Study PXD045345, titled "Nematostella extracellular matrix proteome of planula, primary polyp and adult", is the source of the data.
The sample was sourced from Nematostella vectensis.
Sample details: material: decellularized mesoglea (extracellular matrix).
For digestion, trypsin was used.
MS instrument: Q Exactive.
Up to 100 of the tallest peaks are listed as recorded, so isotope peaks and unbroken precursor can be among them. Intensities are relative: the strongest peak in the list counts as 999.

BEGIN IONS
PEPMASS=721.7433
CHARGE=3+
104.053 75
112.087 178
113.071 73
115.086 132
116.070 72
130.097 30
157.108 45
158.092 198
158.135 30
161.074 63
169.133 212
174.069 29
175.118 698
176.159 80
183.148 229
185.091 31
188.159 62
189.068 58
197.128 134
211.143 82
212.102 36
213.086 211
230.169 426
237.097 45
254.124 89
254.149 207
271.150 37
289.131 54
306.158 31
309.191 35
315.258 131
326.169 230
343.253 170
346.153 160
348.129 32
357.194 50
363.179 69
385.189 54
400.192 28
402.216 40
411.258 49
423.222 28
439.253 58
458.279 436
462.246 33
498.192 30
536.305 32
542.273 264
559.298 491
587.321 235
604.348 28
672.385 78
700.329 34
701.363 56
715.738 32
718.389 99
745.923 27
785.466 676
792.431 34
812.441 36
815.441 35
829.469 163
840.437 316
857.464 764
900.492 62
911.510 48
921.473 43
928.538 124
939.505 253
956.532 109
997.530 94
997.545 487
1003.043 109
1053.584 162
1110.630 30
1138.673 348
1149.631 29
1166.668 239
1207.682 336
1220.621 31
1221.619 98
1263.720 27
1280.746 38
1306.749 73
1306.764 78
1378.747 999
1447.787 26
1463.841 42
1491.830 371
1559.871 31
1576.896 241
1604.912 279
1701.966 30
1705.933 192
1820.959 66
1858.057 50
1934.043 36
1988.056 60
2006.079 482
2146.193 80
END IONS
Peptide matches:
- (tmt)-IDENRVPIPDLIPVGMR: 0.99
Molecular formula: C93[13C]4H164N25[15N]O27S
Intensity explained: 83%
Cleavages seen: 16 of 16
Observed mass: 2162.208 Da
Order not shown by the fragments: none
What each peak is:
immonium M 104.05
immonium R-NH3 112.09
y1-H2O 157.11
y1-NH3 158.09
internal GM-CO 161.07
internal VP-CO 169.13
y1 175.12
internal PI-CO 183.15
internal PD-CO 185.09
internal GM 189.07
internal VP 197.13
internal PI 211.14
internal PD 213.09
whole tag 230.17
internal PVG 254.15
internal NR 271.15
y2-NH3 289.13
y2 306.16
a1 315.26
internal IPD 326.17
b1 343.25
y3-NH3 346.15
y3 363.18
internal PVGM 385.19
internal ENR 400.19
internal PIPD 423.22
internal IPDL 439.25
b2 458.28
y4 462.25
internal PIPDL 536.31
y5-NH3 542.27
y5 559.30
b3 587.32
y11²⁺ 604.35
y6 672.39
b4 701.36
p-H2O³⁺ 715.74
y7 785.47
a5 829.47
b5-NH3 840.44
b5 857.46
y8 900.49
a6 928.54
b6-NH3 939.51
b6 956.53
y9 997.55
b7 1053.58
y10 1110.63
a8 1138.67
b8-NH3 1149.63
b8 1166.67
y11 1207.68
b9 1263.72
y12 1306.75
b10 1378.75
a11 1463.84
b11 1491.83
y14-NH3 1559.87
y14 1576.90
b12 1604.91
b13 1701.97
y15 1705.93
y16 1820.96
b15 1858.06